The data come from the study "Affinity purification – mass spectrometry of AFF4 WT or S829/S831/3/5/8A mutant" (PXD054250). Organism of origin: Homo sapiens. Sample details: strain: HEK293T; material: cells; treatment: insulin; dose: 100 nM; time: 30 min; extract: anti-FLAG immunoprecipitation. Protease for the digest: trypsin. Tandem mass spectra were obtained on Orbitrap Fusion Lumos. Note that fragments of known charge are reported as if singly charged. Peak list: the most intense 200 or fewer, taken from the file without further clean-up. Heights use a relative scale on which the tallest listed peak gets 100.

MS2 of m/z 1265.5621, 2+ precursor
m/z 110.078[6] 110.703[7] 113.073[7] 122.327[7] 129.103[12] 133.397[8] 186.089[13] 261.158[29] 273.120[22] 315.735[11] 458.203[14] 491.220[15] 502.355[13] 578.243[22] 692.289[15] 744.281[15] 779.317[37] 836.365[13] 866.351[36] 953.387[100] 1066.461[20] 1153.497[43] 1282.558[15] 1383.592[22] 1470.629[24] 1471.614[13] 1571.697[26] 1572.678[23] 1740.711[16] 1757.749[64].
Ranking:
* TTSGQQGIWTSTESLSSSNSDDNK | 0.99
Chemical formula: C101H160N30O46 | Theoretical neutral mass: 2529.1103 Da | Error: -0.3 ppm | Share of listed intensity explained: 79% | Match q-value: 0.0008 | Organism: Homo sapiens | Neutral mass: 2529.110 Da
Fragment matches: y1-H2O 129.103, GQ internal 186.089, y2 261.158, SGQ internal 273.120, y4 491.220, y5 578.243, y6 692.289, y7 779.317, y8 866.351, y9 953.387, y10 1066.461, y11 1153.497, y12 1282.558, y13 1383.592, y14 1470.629, y15 1571.697, y16-NH3 1740.711, y16 1757.749